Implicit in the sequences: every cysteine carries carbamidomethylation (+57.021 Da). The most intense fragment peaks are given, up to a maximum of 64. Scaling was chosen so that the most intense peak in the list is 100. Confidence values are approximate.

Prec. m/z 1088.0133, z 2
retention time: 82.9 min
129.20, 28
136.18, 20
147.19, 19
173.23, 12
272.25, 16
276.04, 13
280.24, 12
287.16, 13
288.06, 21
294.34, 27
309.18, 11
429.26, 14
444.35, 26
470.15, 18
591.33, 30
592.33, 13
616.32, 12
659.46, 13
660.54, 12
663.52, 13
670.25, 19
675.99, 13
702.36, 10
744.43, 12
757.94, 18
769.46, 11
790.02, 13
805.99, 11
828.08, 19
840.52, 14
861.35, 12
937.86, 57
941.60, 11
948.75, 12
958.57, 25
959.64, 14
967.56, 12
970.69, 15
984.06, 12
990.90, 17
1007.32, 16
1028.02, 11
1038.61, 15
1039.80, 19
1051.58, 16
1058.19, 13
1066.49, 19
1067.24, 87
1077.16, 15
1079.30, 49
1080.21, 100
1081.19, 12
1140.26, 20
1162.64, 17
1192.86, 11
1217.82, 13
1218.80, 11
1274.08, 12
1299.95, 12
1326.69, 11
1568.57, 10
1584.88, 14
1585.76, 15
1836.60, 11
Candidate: unidentified
Measured neutral mass: 2174.012 Da

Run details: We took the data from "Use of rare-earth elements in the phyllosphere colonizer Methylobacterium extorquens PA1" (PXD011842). Species: Methylorubrum extorquens PA1. Sample details: strain: PA1; material: bacterial cells. Digestion protease: trypsin. Fragmentation: HCD; instrument: Orbitrap Fusion. Expect fragment mass errors of up to 0.5 m/z.